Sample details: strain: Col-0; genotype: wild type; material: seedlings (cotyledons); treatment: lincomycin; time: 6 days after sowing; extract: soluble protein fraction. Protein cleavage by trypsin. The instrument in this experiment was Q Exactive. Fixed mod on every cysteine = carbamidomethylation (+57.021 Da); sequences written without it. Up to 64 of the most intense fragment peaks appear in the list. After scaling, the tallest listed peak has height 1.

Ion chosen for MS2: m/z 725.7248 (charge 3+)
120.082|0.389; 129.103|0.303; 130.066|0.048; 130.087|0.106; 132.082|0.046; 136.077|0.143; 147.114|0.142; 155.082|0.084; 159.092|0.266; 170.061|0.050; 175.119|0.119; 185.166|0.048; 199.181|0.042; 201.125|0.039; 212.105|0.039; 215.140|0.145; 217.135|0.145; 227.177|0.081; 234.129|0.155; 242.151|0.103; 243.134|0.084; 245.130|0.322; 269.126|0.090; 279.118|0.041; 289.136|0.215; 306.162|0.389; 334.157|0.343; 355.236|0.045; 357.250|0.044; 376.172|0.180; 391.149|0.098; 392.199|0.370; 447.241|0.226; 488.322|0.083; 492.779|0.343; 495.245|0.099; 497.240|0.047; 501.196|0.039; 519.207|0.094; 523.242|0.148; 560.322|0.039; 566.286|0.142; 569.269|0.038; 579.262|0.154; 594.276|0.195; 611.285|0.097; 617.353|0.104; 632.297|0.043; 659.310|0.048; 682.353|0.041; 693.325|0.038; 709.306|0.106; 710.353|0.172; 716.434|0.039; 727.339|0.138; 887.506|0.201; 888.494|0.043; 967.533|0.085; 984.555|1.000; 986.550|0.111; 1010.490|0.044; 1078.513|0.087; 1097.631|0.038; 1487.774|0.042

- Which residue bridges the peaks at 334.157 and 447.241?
  The gap comes to 113.084. The residue that fits is leucine or isoleucine (L/I), residue mass 113.084.

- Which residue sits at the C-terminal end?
  The residue is lysine (K).

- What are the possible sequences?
  WFLLQSTSDIPGNVENVKK
P(correct): 0.99
Could also be: none

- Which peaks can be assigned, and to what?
  - 984.555: y9
- 120.082: imm F
- 306.162: a2
- 492.779: y9 2+
- 334.157: b2
- 129.103: y1-H2O
- 159.092: imm W
- 447.241: b3
- 887.506: y8
- 147.114: y1
- 130.087: y1-NH3
- 617.353: y5
- 242.151: internal LQ
- 391.149: internal STSD
- 611.285: internal PGNVEN
- 269.126: internal PGN
- 1078.513: b9
- 967.533: y9-NH3
- 155.082: internal PG
- 488.322: y4
- 227.177: internal LL
- 497.240: internal PGNVE
- 355.236: internal LLQ
- 357.250: y3-NH3
- 1487.774: y14
- 199.181: internal LL-CO
- 716.434: y6
- 560.322: b4
- 1097.631: y10

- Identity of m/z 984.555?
  The ion y9 gives the peak at m/z 984.555; it corresponds to the last 9 residues (PGNVENVKK), charge 1+.

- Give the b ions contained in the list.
  b2, b3, b4 and b9.

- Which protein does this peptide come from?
  Puromycin-sensitive aminopeptidase (MPA1, Q8H0S9), residues 762 to 780 (other genes whose proteins hold it: 5).

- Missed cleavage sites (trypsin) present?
  Yes, 1; the enzyme did not cut after K18.